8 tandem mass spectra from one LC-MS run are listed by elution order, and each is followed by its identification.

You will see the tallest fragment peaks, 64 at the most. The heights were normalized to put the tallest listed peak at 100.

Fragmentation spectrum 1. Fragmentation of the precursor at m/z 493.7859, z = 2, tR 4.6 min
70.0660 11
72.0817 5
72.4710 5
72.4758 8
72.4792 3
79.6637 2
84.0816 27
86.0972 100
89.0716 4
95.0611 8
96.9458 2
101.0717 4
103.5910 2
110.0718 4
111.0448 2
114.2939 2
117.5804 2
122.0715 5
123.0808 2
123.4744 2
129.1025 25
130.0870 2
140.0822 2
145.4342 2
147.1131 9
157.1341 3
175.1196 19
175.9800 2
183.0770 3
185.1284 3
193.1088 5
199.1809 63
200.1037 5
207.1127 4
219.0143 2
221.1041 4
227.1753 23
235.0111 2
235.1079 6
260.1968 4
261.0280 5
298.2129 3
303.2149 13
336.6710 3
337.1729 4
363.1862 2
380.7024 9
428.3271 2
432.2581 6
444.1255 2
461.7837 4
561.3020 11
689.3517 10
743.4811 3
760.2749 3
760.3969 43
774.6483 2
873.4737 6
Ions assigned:
175.1196,y1
303.2149,y2
432.2581,y3
561.3020,y4
760.3969,y6
380.7024,y6++
873.4737,y7
227.1753,b2
298.2129,b3
336.6710,y5-NH3++
199.1809,a2
157.1341,int LA-CO
185.1284,int LA
200.1037,int AQ
84.0816,K-NH3 immonium
86.0972,L/I immonium
101.0717,Q immonium
Candidates:
- LLAQEEKR (99%)
Calculated monoisotopic mass: 985.5556 Da | Bonds covered: 7 of 7 | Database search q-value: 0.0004 | Protein match: LysM domain-containing protein (NITMOv2_2298, A0A0K2GCW8) | Residues: 52-59 | Order taken from the database: none

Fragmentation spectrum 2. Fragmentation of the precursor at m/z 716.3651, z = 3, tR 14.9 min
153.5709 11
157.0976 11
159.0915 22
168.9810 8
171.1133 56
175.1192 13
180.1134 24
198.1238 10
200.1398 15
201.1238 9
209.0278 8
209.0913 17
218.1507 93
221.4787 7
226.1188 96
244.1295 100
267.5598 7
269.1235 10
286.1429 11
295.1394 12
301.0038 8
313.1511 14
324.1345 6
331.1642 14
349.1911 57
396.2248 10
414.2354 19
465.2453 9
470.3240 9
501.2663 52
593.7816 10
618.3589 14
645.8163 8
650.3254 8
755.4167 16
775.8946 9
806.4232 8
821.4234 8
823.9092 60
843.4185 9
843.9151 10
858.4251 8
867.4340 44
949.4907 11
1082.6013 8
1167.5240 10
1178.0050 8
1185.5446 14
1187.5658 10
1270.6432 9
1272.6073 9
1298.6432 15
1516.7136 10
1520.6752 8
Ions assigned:
218.1507,y2
349.1911,y3
821.4234,y9
949.4907,y11
823.9092,y17++
867.4340,y18++
171.1133,b2
286.1429,b3
414.2354,b4
501.2663,b5
843.4185,b18++
200.1398,y2-H2O
201.1238,y2-NH3
858.4251,y18-H2O++
396.2248,b4-H2O
157.0976,int VG
244.1295,int DK
313.1511,int DKS-H2O
331.1642,int DKS
843.9151,b18++ iso1
Candidates:
- GLDKSPSEERVGAGSGGTLMAK (90%)
Calculated monoisotopic mass: 2146.0688 Da | Bonds covered: 9 of 21 | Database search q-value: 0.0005 | Protein match: Peptidoglycan-associated protein (pal, A0A0K2GHI3) | Residues: 91-112 | Order taken from the database: G1-L2, P6-V11, G12-A13, G14-T18, A21-K22

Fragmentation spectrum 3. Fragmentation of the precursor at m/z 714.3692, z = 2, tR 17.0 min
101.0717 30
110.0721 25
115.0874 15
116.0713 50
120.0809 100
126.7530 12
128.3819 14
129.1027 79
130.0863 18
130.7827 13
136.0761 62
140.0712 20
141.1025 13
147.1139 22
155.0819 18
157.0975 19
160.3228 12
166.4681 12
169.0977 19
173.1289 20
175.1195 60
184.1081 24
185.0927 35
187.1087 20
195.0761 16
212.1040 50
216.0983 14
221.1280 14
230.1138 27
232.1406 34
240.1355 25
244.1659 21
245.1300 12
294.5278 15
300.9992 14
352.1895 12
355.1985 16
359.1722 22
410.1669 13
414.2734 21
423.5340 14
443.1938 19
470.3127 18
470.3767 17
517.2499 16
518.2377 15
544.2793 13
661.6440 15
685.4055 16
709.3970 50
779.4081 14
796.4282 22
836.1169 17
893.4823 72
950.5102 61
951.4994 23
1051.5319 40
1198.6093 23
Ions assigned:
116.0713,y1
187.1087,y2
355.1985,y4
709.3970,y7
796.4282,y8
893.4823,y9
950.5102,y10
1198.6093,y12
230.1138,b2
169.0977,y2-H2O
240.1355,y3-H2O
779.4081,y8-NH3
212.1040,b2-H2O
359.1722,b3-H2O
517.2499,b5-H2O
101.0717,a1
120.0809,F immonium
Candidates:
- QTFTGPSPTRPAAP (99%)
Calculated monoisotopic mass: 1426.7205 Da | Bonds covered: 8 of 13 | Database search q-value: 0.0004 | Protein match: Nuclear transport factor 2 family protein (NITMOv2_4187, A0A0K2GIX1) | Residues: 159-172 | Order taken from the database: Q1-T2, F3-T4, P8-R10, P11-A12

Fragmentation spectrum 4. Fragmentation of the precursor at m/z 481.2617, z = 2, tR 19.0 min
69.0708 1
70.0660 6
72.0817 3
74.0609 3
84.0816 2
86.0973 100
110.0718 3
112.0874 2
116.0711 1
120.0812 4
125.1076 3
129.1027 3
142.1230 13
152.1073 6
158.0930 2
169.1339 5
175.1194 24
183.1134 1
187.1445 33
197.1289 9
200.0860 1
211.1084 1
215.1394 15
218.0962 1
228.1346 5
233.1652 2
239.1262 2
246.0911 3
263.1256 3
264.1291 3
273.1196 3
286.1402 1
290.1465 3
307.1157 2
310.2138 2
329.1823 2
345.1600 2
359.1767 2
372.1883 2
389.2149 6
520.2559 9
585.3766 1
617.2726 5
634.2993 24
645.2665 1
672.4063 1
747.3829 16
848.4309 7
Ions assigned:
175.1194,y1
290.1465,y2
389.2149,y3
520.2559,y4
634.2993,y5
747.3829,y6
848.4309,y7
215.1394,b2
158.0930,y1-NH3
273.1196,y2-NH3
372.1883,y3-NH3
617.2726,y5-NH3
197.1289,b2-H2O
310.2138,b3-H2O
187.1445,a2
218.0962,int NM-CO
228.1346,int IN
246.0911,int NM
329.1823,int TIN
345.1600,int NMV
359.1767,int INM
72.0817,V immonium
74.0609,T immonium
86.0973,L/I immonium
112.0874,R-NH3 immonium
Candidates:
- LTINMVDR (99%)
Calculated monoisotopic mass: 960.5063 Da | Bonds covered: 7 of 7 | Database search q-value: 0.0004 | Order taken from the database: none

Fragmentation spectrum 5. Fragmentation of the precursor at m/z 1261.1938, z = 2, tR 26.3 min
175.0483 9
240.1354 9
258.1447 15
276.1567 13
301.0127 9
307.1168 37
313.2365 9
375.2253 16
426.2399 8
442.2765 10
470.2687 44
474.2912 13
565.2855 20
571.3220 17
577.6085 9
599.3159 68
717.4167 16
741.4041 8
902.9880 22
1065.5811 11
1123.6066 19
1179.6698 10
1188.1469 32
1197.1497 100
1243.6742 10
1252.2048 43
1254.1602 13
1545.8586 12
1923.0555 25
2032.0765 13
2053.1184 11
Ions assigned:
276.1567,y2
375.2253,y3
474.2912,y4
717.4167,y7
1923.0555,y19
470.2687,b4
599.3159,b5
902.9880,b17++
1123.6066,b22++
1188.1469,b23++
258.1447,y2-H2O
1065.5811,b21-NH3++
313.2365,a3
442.2765,a4
571.3220,a5
1252.2048,precursor-H2O++
Candidates:
- RALEEPIRQIVANAGGEGSVVVEK (90%)
Calculated monoisotopic mass: 2520.3660 Da | Bonds covered: 7 of 23 | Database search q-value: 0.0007 | Protein match: Chaperonin GroEL (groEL, A0A0K2G9S5) | Residues: 443-466 | Order taken from the database: R1-E4, P6-E17, G18-V20

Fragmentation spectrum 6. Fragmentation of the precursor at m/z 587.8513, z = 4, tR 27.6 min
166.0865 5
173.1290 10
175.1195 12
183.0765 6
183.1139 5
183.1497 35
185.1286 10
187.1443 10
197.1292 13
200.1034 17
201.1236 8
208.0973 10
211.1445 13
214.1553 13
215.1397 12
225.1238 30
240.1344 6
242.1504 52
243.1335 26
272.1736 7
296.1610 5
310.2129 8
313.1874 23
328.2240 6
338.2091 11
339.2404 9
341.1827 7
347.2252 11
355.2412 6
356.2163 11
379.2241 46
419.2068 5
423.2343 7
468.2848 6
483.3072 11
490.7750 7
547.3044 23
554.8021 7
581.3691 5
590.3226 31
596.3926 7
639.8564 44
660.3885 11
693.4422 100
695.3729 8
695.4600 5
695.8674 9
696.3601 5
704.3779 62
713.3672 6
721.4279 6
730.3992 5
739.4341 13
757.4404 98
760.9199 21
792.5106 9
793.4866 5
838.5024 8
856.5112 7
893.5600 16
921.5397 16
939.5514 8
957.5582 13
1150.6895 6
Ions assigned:
175.1195,y1
272.1736,y2
419.2068,y3
547.3044,y4
660.3885,y5
757.4404,y6
379.2241,y6++
856.5112,y7
957.5582,y8
242.1504,b2
483.3072,y4-CH4SO
596.3926,y5-CH4SO
693.4422,y6-CH4SO
347.2252,y6-CH4SO++
792.5106,y7-CH4SO
893.5600,y8-CH4SO
939.5514,y8-H2O
225.1238,b2-NH3
338.2091,b3-NH3
214.1553,a2
310.2129,int VPI
313.1874,int QLA
339.2404,int PIK
468.2848,int PIKE
581.3691,int PIKEL
Candidates:
- IQLAQPIKELGTVTVPIKM[+15.9949]PR (90%)
Calculated monoisotopic mass: 2347.3661 Da | Bonds covered: 9 of 20 | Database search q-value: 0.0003 | Protein match: Large ribosomal subunit protein bL9 (rplI, A0A0K2G6G8) | Residues: 114-134 | Order taken from the database: I1-Q2, L3-V13

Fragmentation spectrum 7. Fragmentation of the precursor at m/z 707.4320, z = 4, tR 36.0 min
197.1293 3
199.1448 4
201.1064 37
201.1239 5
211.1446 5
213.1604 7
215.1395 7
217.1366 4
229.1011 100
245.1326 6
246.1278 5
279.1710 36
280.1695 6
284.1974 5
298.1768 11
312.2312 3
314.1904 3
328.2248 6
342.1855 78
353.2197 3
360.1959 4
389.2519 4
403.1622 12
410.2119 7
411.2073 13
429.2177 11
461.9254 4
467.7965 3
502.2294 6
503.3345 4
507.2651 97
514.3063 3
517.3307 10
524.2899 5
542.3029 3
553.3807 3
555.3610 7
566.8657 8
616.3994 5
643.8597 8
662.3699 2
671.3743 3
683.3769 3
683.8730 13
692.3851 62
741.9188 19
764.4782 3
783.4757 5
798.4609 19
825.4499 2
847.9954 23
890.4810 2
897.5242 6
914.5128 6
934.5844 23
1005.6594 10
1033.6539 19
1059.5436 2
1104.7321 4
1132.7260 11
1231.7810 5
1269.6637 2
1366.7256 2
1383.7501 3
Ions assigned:
389.2519,y3
643.8597,y11++
1383.7501,y12
692.3851,y12++
461.9254,y12+++
741.9188,y13++
798.4609,y14++
847.9954,y15++
897.5242,y16++
284.1974,b3
553.3807,b5
934.5844,b9
467.7965,b9++
1033.6539,b10
517.3307,b10++
1132.7260,b11
566.8657,b11++
1231.7810,b12
616.3994,b12++
1059.5436,y9-NH3
1366.7256,y12-NH3
683.3769,y12-H2O++
683.8730,y12-NH3++
1005.6594,a10
1104.7321,a11
298.1768,int PLS
312.2312,int VVL
502.2294,int SREE
Candidates:
- GLLIRPLGNVVVLVPPLSVSREELTR (90%)
Calculated monoisotopic mass: 2825.6855 Da | Bonds covered: 10 of 25 | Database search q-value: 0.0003 | Protein match: Adenosylmethionine-8-amino-7-oxononanoate aminotransferase (bioA, A0A0K2GFS8) | Residues: 415-440 | Order taken from the database: G1-L3, I4-R5, P6-N9, P16-E23, L24-R26

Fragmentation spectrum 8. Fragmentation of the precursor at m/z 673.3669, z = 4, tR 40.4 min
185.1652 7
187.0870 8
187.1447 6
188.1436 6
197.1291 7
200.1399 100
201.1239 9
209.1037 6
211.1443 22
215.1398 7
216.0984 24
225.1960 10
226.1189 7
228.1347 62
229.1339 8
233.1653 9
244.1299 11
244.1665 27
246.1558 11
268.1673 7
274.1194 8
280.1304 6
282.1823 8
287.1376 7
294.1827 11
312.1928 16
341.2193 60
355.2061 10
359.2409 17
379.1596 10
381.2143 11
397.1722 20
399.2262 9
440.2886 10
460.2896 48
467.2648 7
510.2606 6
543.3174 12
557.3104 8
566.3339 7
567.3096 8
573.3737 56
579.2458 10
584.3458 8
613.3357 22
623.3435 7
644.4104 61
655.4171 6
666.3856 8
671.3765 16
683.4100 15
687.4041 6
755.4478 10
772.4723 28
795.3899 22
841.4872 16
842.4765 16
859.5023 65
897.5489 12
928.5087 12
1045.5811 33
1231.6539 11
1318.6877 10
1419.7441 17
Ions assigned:
246.1558,y2
359.2409,y3
460.2896,y4
573.3737,y5
644.4104,y6
772.4723,y7
859.5023,y8
1045.5811,y9
1231.6539,y10
1318.6877,y11
1419.7441,y12
228.1347,b2
341.2193,b3
440.2886,b4
584.3458,b6
683.4100,b7
755.4478,y7-NH3
841.4872,y8-H2O
842.4765,y8-NH3
566.3339,b6-H2O
567.3096,b6-NH3
666.3856,b7-NH3
200.1399,a2
655.4171,a7
187.1447,int IT-CO
197.1291,int IT-H2O
211.1443,int PI
215.1398,int IT
216.0984,int SQ
226.1189,int QP
244.1299,int VSG
274.1194,int SW
287.1376,int SQA
294.1827,int PIT-H2O
312.1928,int PIT
379.1596,int YSQ
399.2262,int PITS
Candidates:
- NLIVSGVYSQPITSWWSQALTLAR (99%)
Calculated monoisotopic mass: 2689.4228 Da | Bonds covered: 16 of 23 | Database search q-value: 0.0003 | Protein match: Putative Vitamin B12 transporter BtuB (NITMOv2_1830, A0A0K2GBC1) | Residues: 282-305 | Order taken from the database: N1-L2, S5-G6, Y8-I12, A23-R24

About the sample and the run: The biological source of the sample is Nitrospira moscoviensis. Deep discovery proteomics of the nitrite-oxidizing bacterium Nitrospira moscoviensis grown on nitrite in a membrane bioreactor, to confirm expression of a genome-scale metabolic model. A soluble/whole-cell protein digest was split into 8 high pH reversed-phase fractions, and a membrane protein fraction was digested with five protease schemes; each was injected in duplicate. Sample details: strain: M-1; genome: NZ_CP011801.1; material: cells; medium: NOB mineral salts medium with nitrite; setting: membrane bioreactor, steady state; extract: membrane protein fraction (DDM solubilised). The digest was prepared with trypsin. Data were collected on Q Exactive.